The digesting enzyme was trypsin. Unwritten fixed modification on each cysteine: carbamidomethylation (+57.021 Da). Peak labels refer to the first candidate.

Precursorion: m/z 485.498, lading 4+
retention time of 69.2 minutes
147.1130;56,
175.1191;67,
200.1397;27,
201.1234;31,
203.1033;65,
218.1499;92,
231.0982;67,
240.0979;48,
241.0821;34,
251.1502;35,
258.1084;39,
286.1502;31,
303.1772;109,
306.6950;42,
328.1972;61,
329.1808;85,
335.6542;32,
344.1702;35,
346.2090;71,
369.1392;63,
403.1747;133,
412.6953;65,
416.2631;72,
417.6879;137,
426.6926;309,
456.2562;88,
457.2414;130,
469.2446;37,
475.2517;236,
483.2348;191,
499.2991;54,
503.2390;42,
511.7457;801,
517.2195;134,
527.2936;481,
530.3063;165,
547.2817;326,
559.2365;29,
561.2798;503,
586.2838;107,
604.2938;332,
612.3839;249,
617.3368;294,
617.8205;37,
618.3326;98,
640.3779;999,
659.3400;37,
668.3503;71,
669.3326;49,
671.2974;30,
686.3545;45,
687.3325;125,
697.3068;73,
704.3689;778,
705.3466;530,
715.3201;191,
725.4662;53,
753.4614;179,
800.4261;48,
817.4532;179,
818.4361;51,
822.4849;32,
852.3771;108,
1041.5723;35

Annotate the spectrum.
y1 = 147.1130; y2 = 218.1499; y3 = 346.2090; y4 = 475.2517; y5 = 604.2938; y6 = 705.3466; b3 = 403.1747; b4 = 517.2195; b6 = 715.3201; b7 = 852.3771; b7²⁺ = 426.6926; b8²⁺ = 483.2348; b9²⁺ = 511.7457; b10²⁺ = 561.2798; b11²⁺ = 617.8205; b12²⁺ = 668.3503; y2-H2O = 200.1397; y2-NH3 = 201.1234; y3-H2O = 328.1972; y3-NH3 = 329.1808; y4-H2O = 457.2414; y5-H2O = 586.2838; y6-H2O = 687.3325; y6-H2O²⁺ = 344.1702; b6-H2O = 697.3068; b7-H2O²⁺ = 417.6879; b12-H2O²⁺ = 659.3400; internal TE-CO = 203.1033; internal TE = 231.0982; internal EQ-H2O = 240.0979; internal HL = 251.1502; internal EQ = 258.1084

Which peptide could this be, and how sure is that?
RMDNPTHLGVITEEQAK
ID confidence: 99%